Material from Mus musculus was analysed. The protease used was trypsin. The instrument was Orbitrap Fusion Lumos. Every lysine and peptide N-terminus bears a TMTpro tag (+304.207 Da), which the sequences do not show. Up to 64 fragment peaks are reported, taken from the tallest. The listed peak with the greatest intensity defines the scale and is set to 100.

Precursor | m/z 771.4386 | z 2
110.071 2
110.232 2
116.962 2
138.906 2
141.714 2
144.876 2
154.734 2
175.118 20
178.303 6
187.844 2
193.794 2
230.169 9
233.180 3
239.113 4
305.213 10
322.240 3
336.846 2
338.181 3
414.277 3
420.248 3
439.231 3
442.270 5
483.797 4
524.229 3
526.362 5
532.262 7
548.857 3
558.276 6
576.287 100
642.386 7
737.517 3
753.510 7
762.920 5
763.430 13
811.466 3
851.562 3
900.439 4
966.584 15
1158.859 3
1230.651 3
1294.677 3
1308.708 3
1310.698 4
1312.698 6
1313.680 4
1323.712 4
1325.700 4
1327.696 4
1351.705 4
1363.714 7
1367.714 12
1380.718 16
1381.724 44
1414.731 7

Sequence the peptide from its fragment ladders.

Precursor m/z 771.4386 at 2+ works out to 1540.863 Da neutral mass.

For the y series, read from the C-terminus and start from water plus a proton (19.018):
y1 175.118: +156.100 = R
y2 338.181: +163.063 = Y
y3 439.231: +101.050 = T
y4 576.287: +137.056 = H
Intact peptide (MH+) less the final y ion: 965.58 = residues left unassigned

From a start of one proton (1.007), the b ions read from the N-terminal end:
b1 737.517: +736.510 = K(+304.21) with the terminal +304.21
b2 851.562: +114.045 = N
b3 966.584: +115.022 = D

Peptide matched to the spectrum: KNDHTYR, computed mass 1540.861 Da.

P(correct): 0.99
Peaks accounted for:
576.287  y4
175.118  y1
966.584  b3
305.213  cleaved tag
558.276  y4-H2O
762.920  precursor-NH3++
851.562  b2
439.231  y3
737.517  b1
338.181  y2
110.071  Imm-H